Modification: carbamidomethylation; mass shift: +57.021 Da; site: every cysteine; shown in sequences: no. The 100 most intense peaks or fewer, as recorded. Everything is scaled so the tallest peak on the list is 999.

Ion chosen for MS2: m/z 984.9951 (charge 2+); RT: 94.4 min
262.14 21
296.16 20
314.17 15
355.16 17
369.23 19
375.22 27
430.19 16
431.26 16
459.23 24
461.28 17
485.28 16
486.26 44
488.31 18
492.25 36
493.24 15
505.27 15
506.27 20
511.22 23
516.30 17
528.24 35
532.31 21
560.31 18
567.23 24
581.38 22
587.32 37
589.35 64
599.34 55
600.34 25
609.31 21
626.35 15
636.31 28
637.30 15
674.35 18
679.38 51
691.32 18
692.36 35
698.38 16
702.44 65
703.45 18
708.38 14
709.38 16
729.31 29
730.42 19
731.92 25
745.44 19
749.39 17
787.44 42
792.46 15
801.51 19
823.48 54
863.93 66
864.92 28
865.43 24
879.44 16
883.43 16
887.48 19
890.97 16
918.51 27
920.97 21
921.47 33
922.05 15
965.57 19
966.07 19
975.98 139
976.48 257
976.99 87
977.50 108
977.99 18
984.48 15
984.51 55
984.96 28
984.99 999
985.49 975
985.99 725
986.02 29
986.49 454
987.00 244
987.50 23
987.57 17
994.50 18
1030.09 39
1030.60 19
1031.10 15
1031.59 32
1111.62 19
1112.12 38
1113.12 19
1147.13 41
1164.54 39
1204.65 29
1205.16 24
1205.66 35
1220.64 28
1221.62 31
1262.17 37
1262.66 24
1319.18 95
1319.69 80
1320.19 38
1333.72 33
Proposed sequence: YLIDMIENGQIFASINK (0.90)
Mods: none
Elemental formula: C89H141N21O27S
Monoisotopic mass: 1968.0026 Da
Bonds covered: 7 of 16
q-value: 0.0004
Precursor neutral mass: 1967.976 Da
Order taken from the database: Y1-D4, E7-Q10, S14-K17
Fragment ions:
461.28: y4
505.27: b4
532.31: y5
636.31: b5
679.38: y6
749.39: b6
792.46: y7
1220.64: y11
1333.72: y12

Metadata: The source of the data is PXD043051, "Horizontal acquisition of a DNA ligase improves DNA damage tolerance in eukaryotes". Species sampled: Adineta vaga. Conditions of this sample: material: whole animal soluble protein extract. Peptides were generated by digestion with trypsin. Spectra were acquired on timsTOF Pro.